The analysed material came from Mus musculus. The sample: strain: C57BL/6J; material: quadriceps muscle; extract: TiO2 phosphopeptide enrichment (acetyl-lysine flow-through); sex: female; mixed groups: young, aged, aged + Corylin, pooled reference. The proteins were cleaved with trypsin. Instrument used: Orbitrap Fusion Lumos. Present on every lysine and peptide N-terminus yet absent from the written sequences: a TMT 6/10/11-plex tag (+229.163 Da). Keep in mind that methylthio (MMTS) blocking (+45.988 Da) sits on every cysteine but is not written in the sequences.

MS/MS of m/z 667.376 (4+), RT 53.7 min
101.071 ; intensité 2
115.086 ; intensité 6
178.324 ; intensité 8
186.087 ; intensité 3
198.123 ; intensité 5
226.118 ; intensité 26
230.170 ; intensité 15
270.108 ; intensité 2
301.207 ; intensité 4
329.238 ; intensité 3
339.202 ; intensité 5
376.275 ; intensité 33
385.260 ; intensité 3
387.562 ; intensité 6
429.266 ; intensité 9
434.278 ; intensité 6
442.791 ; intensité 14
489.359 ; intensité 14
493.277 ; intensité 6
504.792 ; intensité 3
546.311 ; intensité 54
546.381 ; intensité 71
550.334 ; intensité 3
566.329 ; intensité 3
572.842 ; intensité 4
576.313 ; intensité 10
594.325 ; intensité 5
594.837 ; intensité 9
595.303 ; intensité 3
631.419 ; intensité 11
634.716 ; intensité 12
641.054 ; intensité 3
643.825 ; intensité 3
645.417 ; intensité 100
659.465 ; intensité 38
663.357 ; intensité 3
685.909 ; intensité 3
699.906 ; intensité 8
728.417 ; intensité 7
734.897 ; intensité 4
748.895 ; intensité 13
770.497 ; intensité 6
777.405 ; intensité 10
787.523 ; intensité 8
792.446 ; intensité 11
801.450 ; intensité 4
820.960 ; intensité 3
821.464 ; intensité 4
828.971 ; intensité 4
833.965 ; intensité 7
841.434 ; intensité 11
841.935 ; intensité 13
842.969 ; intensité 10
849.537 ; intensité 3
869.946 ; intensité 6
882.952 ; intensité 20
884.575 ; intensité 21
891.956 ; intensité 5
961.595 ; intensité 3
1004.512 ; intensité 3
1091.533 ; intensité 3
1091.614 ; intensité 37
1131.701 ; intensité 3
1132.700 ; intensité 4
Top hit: AQPPRTQT[+79.9663]PPLGQTPQLGLK - probable; alternatively AQPPRT[+79.9663]QTPPLGQTPQLGLK - unlikely
PTMs: phosphorylation on T8; Monoisotopic mass: 2665.4722 Da; Share of listed intensity explained: 69%; Bonds covered: 14 of 19; Source protein: Eukaryotic translation initiation factor 4 gamma 2 (Eif4g2, Q62448); Organism: Mus musculus; Order not fixed by the main ion series: P3-Q7, P10-L11
Ions assigned, assuming the first: y3+ at 546.381; b8-H3PO4++ at 546.311; y4+ at 659.465; b8-H3PO4+ at 1091.614; y1+ at 376.275; int QP at 226.118; y6+ at 884.575; b14-H2O++ at 882.952; intact tag at 230.170; y6++ at 442.791; y2+ at 489.359; b11++ at 748.895; b13++ isotope at 841.935; b13++ at 841.434; b13-H3PO4++ at 792.446; b12++ at 777.405; b14-H3PO4++ at 842.969; b2+ at 429.266; b9-H3PO4++ at 594.837; b11-H3PO4++ at 699.906; y5+ at 787.523; b12-H3PO4++ at 728.417; int PPLGQ at 493.277; y5-NH3+ at 770.497; y6-NH3++ at 434.278; int QP-CO at 198.123; b14++ at 891.956; int PQL at 339.202; int PPLGQT at 594.325; b1+ at 301.207; b16++ at 1004.512; b8++ at 595.303; b7++ at 504.792; b9++ at 643.825; int GQ at 186.087; immonium Q at 101.071